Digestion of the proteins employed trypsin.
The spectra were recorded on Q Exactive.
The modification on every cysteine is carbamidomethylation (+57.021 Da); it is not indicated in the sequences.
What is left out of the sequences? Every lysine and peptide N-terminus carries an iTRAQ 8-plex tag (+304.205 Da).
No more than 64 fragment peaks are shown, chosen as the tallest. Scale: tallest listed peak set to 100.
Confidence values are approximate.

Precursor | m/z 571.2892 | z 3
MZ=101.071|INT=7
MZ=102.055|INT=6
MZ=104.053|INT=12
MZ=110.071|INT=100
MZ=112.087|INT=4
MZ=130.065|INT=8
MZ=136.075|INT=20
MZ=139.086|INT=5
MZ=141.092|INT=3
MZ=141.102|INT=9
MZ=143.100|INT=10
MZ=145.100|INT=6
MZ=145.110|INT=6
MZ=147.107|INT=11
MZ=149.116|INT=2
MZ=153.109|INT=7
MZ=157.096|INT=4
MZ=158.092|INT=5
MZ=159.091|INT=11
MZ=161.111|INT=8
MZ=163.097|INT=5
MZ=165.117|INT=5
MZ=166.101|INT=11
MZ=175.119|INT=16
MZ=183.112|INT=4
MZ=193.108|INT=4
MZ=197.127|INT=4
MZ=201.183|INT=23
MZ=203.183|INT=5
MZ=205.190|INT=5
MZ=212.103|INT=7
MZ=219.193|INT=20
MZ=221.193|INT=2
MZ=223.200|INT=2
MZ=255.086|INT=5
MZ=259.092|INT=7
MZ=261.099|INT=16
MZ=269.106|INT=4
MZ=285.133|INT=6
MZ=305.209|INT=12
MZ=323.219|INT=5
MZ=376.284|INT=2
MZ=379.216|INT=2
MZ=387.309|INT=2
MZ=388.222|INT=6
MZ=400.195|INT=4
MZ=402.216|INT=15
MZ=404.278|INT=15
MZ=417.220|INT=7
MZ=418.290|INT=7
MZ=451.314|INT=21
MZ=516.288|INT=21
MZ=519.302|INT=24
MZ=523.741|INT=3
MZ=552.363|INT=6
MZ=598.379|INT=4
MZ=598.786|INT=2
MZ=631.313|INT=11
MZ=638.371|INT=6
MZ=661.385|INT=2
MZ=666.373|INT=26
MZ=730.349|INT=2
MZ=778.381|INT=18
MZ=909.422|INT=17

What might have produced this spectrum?
VN(+0.98)FHMFDVGGQR
P(correct): 99%
Other candidates: nothing close

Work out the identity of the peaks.
175.119 y1+ +R | 417.220 y4+ +GGQ | 516.288 y5+ +V | 631.313 y6+ +D | 778.381 y7+ +F | 909.422 y8+ +M | 523.741 y9++ +H | 404.278 b1+ +V | 519.302 b2+ +N(+0.98) | 666.373 b3+ +F | 402.216 b4++ +H | 598.786 b7++ +MFD | 158.092 y1-NH3+ | 400.195 y4-NH3+ | 376.284 a1+ | 638.371 a3+ | 157.096 internal VG | 269.106 internal HM | 285.133 internal FH | 101.071 Q immonium | 104.053 M immonium | 110.071 H immonium | 112.087 R-NH3 immonium | 305.209 intact tag

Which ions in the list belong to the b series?
b1, b2, b3, b4 and b7.